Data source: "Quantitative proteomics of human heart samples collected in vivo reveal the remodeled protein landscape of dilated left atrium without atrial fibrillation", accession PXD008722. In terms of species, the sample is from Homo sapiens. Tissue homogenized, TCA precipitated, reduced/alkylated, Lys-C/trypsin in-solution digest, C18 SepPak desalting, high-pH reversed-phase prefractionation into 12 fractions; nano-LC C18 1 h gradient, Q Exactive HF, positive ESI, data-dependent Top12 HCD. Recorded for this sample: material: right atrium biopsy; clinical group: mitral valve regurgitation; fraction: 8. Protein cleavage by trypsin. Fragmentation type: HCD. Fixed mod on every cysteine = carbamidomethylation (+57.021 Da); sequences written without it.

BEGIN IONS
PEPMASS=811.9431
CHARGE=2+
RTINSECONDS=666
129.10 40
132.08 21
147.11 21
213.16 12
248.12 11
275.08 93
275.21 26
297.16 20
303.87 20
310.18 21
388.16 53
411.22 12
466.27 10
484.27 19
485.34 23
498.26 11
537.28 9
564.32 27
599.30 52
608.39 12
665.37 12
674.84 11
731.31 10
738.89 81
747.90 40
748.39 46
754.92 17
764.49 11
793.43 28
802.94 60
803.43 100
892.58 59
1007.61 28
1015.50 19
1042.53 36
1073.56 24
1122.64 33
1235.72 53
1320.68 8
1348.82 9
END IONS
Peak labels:
mz,ion
147.11,y1
275.21,y2
608.39,y5
764.49,y6
892.58,y7
1007.61,y8
1122.64,y9
1235.72,y10
754.92,y12 2+
275.08,b2
388.16,b3
731.31,b6
1015.50,b8
674.84,b11 2+
738.89,b12 2+
129.10,y1-H2O
802.94,precursor-H2O 2+
803.43,precursor-NH3 2+
Peptide matches:
  NCILDDKRPHVKK | 99%
Modified residues: only the fixed ones
Elemental formula: C69H119N23O20S
Calculated monoisotopic mass: 1621.8722 Da
Intensity explained: 61%
Backbone bonds with an ion: 10 of 12
Organism: Homo sapiens
Neutral mass: 1621.872 Da